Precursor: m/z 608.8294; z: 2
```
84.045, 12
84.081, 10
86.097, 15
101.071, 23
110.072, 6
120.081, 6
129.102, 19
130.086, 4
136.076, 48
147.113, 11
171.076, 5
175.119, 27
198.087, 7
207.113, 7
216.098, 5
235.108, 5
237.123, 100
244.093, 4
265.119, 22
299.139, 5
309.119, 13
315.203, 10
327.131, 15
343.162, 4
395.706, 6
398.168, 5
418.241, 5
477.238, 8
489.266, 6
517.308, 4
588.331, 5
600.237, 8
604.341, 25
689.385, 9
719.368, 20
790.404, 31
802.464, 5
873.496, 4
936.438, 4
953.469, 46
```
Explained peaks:
84.045,Imm-Q-NH3
84.081,Imm-K-NH3
86.097,Imm-L/I
101.071,a1+
129.102,y1-H2O+
130.086,y1-NH3+
147.113,y1+
198.087,b2-H2O+
216.098,b2+
327.131,b3-NH3+
343.162,internal VDQ
398.168,b4-NH3+
489.266,y4+
588.331,y5+
689.385,y6+
802.464,y7+
873.496,y8+
953.469,b9-H2O+
Assignment: QSQALTVDQVK - near certain, 99%
Matched intensity: 36%
Cleavages seen: 7 of 10
Order not fixed by the main ion series: Q1-S2, D8-V10

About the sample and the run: Proteins were digested with trypsin. The mass spectrometer used was Q Exactive, with HCD as the fragmentation method.